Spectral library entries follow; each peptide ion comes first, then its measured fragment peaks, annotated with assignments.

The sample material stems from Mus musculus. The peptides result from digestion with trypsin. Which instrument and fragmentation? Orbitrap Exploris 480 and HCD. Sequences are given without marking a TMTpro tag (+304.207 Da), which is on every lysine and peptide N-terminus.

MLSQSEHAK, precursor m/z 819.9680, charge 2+
pic 179.171 intensité 5
pic 230.172 intensité 14
pic 232.179 intensité 8
pic 233.182 intensité 12
pic 305.216 intensité 9 tag ion
pic 388.291 intensité 9
pic 408.264 intensité 11 a(1)
pic 419.261 intensité 9
pic 436.258 intensité 23 b(1)
pic 451.323 intensité 27 y(1)
pic 522.363 intensité 28 y(2)
pic 532.346 intensité 7
pic 549.343 intensité 16 b(2)
pic 636.377 intensité 10 b(3)
pic 659.421 intensité 34 y(3)
pic 733.421 intensité 13
pic 764.435 intensité 11 b(4)
pic 788.466 intensité 8 y(4)
pic 792.462 intensité 20
pic 802.558 intensité 6
pic 851.468 intensité 8 b(5)
pic 875.499 intensité 16 y(5)
pic 930.449 intensité 9
pic 980.510 intensité 19 b(6)
pic 1003.562 intensité 6 y(6)
pic 1028.469 intensité 6
pic 1089.578 intensité 6 a(7)
pic 1090.589 intensité 17 y(7)
pic 1117.571 intensité 30 b(7)
pic 1188.610 intensité 16 b(8)
pic 1203.673 intensité 9 y(8)
pic 1334.720 intensité 6
pic 1407.753 intensité 8
pic 1411.254 intensité 5
pic 1459.772 intensité 6
pic 1460.776 intensité 11
pic 1476.797 intensité 14
pic 1477.791 intensité 62
pic 1478.789 intensité 100
pic 1484.807 intensité 9
ID confidence: firm, 99%